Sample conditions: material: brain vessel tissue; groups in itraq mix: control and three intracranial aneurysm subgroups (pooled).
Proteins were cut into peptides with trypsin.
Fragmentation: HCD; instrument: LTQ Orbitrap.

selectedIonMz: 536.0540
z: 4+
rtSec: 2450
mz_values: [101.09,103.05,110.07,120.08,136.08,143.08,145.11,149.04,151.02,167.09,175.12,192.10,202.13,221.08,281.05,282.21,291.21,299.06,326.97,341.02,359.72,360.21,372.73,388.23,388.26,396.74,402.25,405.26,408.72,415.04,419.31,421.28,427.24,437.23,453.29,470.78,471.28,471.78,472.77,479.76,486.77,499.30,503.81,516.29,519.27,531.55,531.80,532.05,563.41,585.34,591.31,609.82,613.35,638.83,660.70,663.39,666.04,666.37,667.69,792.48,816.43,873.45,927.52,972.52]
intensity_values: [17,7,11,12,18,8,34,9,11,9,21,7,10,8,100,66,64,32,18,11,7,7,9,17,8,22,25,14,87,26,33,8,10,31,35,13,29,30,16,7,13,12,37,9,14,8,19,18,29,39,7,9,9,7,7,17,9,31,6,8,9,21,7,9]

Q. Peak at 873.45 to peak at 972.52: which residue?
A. For a gap of 99.07, the match is valine (V), with residue mass 99.07.

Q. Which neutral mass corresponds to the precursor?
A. The neutral mass is 2140.187 Da, from (m/z − 1.00728) × 4.

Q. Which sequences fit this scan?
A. (itraq4)-LRTEGDGVYTLNDK(itraq4)K(itraq4) (high, 99%)

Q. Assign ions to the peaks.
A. 408.72 -> b6 2+, 282.21 -> y2 2+, 291.21 -> y1, 585.34 -> y7 2+, 503.81 -> y6 2+, 453.29 -> y5 2+, 145.11 -> cleaved tag, 437.23 -> b7 2+, 563.41 -> y2, 396.74 -> y4 2+, 873.45 -> b7, 531.80 -> precursor-NH3 4+, 136.08 -> imm. Y, 532.05 -> precursor-NH3 4+ isotope, 388.23 -> y4-NH3 2+, 663.39 -> y9 2+, 486.77 -> b8 2+, 816.43 -> b6, 972.52 -> b8, 609.82 -> b10-H2O 2+, 531.55 -> precursor-H2O 4+, 792.48 -> y4